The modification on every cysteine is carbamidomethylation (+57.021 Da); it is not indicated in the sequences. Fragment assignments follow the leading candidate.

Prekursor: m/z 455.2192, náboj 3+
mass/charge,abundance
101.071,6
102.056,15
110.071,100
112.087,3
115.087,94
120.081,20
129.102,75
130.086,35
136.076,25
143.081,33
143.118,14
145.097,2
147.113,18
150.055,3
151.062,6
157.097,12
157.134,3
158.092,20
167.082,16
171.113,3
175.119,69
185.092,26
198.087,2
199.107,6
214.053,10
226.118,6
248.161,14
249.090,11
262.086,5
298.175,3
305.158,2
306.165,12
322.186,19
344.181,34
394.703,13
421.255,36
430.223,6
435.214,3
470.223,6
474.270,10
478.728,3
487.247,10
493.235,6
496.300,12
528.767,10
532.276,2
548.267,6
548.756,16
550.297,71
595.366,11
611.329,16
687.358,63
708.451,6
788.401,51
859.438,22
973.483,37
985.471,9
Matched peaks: y1 = 175.119 | y2 = 322.186 | y3 = 421.255 | y4 = 550.297 | y5 = 687.358 | y5^2+ = 344.181 | y6 = 788.401 | y6^2+ = 394.703 | y7 = 859.438 | y7^2+ = 430.223 | y8 = 973.483 | y8^2+ = 487.247 | b2 = 143.081 | y1-17 = 158.092 | y2-17 = 305.158 | y8-17^2+ = 478.728 | b3-18 = 226.118 | a2 = 115.087 | internal TM[Oxidation] = 249.090 | internal M[Oxidation]N = 262.086 | E immonium = 102.056 | H immonium = 110.071 | R-17 immonium = 112.087 | F immonium = 120.081
Candidate: AATM[Oxidation]NATHEVFR
Confidence in the match: 99%
Monoisotopic mass: 1362.6350 Da; Precursor mass error: +0.5 ppm; Intensity explained: 65%; Residues whose order the peaks leave open: T3-M4

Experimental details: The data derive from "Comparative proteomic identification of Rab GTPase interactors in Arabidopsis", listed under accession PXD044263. Biological source: Arabidopsis thaliana. The sample: strain: Col-0; material: roots; treatment: naphthyl acetic acid; dose: 5 µM; time: 3 days after treatment (17 days growth); medium: 0.3x Murashige and Skoog, 1% sucrose, liquid; extract: anti-GFP co-immunoprecipitation of crosslinked microsomes. Digest: trypsin. MS/MS acquired on Q Exactive.